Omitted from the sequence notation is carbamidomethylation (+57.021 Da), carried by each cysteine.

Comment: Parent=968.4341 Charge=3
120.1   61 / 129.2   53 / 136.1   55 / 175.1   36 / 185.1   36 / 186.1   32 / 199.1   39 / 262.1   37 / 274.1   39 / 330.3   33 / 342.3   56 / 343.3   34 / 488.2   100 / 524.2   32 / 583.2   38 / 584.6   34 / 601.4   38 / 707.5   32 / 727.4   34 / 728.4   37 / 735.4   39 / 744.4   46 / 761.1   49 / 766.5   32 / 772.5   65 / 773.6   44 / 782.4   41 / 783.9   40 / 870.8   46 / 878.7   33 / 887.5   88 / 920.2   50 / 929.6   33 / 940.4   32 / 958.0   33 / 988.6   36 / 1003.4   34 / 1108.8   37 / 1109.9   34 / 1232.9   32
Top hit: none found
Measured neutral mass: 2902.280 Da

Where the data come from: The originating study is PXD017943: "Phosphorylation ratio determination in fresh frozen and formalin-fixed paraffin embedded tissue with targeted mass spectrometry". Species of origin: Homo sapiens. The spectra were recorded on Orbitrap Fusion Lumos. Expect fragment mass errors of up to 0.5 m/z.